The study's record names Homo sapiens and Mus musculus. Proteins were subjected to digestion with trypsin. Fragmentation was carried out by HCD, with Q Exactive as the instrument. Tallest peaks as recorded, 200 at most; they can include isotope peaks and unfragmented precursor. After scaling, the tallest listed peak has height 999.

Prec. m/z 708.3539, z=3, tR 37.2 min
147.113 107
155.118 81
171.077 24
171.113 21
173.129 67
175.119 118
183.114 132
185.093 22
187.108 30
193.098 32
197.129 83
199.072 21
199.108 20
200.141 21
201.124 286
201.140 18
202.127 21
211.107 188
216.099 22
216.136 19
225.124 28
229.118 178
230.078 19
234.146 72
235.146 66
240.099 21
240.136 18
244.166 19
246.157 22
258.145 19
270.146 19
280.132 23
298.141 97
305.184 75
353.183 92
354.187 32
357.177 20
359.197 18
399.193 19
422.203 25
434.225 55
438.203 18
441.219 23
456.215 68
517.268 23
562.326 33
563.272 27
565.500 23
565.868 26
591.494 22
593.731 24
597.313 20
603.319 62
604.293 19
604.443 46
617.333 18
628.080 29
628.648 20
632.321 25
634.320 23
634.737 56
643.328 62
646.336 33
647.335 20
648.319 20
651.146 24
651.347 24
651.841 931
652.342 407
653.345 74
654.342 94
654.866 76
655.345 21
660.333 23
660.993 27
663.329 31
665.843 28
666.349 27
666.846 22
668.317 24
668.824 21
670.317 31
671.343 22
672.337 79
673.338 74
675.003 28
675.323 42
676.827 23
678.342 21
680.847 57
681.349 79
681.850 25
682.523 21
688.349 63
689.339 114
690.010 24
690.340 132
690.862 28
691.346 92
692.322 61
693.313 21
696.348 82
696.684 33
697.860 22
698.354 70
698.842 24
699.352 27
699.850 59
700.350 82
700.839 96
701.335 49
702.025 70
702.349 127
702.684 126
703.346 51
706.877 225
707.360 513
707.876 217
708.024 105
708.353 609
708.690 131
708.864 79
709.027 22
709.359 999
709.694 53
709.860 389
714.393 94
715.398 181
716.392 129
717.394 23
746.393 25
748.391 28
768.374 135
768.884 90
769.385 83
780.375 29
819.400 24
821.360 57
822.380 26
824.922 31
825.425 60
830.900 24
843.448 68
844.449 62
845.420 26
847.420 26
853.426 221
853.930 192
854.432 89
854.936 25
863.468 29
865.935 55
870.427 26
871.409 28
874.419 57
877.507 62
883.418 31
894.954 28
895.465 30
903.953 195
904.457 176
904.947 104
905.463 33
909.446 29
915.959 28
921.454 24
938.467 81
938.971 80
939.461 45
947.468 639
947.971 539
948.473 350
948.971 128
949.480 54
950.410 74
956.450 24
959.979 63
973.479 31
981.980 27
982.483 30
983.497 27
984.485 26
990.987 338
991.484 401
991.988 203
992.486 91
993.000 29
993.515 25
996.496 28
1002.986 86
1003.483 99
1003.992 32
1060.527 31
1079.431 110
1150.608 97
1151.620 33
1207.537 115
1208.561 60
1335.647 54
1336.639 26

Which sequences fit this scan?
1. [Carbamyl]-VSSTGLSLKKEEEEEEASK (probable)

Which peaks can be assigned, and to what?
y1 at 147.113 | int. GL at 171.113 | int. LS-28 at 173.129 | int. LS-18 at 183.114 | int. LS at 201.124 | int. LS isotope at 202.127 | y2-18 at 216.136 | y2 at 234.146 | int. KE-18 at 240.136 | int. KE at 258.145 | y3 at 305.184 | y4 at 434.225 | y5 at 563.272 | b12-17^2 at 643.328 | a7 at 647.335 | b12^2 at 651.841 | b12^2 isotope at 652.342 | y18^3 at 660.993 | y11^2 at 668.317 | y11^2 isotope at 668.824 | b7 at 675.323 | y6 at 692.322 | precursor-18^3 at 702.349 | precursor-18^3 isotope at 702.684 | precursor^3 at 708.353 | precursor^3 isotope at 708.690 | precursor^3 2nd isotope at 709.027 | y13^2 at 768.374 | y7 at 821.360 | y14^2 at 824.922 | y14^2 isotope at 825.425 | b15^2 at 845.420 | y15^2 at 853.426 | y15^2 isotope at 853.930 | y15^2 2nd isotope at 854.432 | y15^2 3rd isotope at 854.936 | y16-18^2 at 894.954 | y16^2 at 903.953 | y16^2 isotope at 904.457 | y17-18^2 at 938.467 | y17-18^2 isotope at 938.971 | y17^2 at 947.468 | y17^2 isotope at 947.971 | y17^2 2nd isotope at 948.473 | y17^2 3rd isotope at 948.971 | y8 at 950.410 | y18-18^2 at 981.980 | y18-18^2 isotope at 982.483 | y18^2 at 990.987 | y18^2 isotope at 991.484 | y18^2 2nd isotope at 991.988 | y18^2 3rd isotope at 992.486 | y9 at 1079.431 | y10 at 1207.537 | y11 at 1335.647 | y11 isotope at 1336.639